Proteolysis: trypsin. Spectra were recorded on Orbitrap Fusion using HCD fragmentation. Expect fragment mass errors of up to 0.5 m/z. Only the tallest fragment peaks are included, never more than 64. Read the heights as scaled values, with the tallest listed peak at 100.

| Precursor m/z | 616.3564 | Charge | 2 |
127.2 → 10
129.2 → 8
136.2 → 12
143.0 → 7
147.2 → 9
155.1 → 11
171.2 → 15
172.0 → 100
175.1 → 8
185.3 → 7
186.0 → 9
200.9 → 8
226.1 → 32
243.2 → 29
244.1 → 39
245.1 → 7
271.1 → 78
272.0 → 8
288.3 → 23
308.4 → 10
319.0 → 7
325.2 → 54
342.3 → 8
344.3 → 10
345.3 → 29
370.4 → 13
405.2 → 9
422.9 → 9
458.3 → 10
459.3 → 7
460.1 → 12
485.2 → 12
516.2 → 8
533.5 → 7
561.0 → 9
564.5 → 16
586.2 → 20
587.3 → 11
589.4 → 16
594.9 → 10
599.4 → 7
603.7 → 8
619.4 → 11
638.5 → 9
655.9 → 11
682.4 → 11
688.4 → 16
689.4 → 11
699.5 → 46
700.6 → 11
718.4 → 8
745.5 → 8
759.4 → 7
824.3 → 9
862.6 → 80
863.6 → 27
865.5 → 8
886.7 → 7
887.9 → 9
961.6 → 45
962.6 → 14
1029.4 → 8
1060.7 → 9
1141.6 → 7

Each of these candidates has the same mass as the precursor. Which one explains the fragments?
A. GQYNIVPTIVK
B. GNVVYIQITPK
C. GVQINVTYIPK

Answer B: GNVVYIQITPK.

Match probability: 99%
Marked peaks: 129.2 is y1-H2O | 136.2 is imm(Y) | 147.2 is y1 | 155.1 is b2-NH3 | 172.0 is b2 | 226.1 is y2-H2O | 243.2 is a3 | 244.1 is y2 | 271.1 is b3 | 342.3 is a4 | 345.3 is y3 | 370.4 is b4 | 458.3 is y4 | 516.2 is b5-NH3 | 533.5 is b5 | 586.2 is y5 | 682.4 is y6-NH3 | 699.5 is y6 | 700.6 is y6 isotope | 862.6 is y7 | 863.6 is y7 isotope | 961.6 is y8 | 962.6 is y8 isotope | 1060.7 is y9